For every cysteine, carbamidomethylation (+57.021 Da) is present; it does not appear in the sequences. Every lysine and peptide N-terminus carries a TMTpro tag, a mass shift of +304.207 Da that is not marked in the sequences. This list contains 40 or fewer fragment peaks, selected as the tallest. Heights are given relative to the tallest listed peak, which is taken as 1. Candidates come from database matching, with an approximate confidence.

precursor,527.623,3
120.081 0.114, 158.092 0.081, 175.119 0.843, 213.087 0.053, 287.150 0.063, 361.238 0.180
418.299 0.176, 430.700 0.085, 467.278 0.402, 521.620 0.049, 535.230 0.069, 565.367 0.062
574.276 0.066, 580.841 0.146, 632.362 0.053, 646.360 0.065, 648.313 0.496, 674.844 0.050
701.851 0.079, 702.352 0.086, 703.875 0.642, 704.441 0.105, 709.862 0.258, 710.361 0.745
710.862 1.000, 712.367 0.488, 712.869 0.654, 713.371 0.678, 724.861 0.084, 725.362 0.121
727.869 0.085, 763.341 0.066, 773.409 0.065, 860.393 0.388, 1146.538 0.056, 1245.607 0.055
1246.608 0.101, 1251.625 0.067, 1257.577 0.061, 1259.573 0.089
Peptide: LFRPDLNMDR, 0.99
Elemental formula: C63[13C]7H114N18[15N]2O19S | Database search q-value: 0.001 | From protein: Branched-chain-amino-acid aminotransferase, cytosolic (Bcat1, P24288) | Residues: 110-119 | Observed mass: 1579.847 Da | Stretches of unproven order: none
Peak assignments:
120.081,F immonium
158.092,y1-NH3
175.119,y1
213.087,internal PD
361.238,b3^2+
418.299,b1
430.700,y7^2+
467.278,b5^2+
521.620,parent-H2O^3+
535.230,y4
565.367,b2
580.841,b7^2+
646.360,b8^2+
648.313,y5
703.875,b9^2+
704.441,b3-NH3
763.341,y6
860.393,y7
1146.538,y9-NH3

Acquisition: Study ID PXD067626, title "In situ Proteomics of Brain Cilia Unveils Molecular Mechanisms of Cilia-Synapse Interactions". The sample analysed here came from Mus musculus. Conditions of this sample: extract: streptavidin-enriched biotinylated proteins; fraction: fraction 8. Protein digestion was performed with trypsin. The data were collected using HCD fragmentation.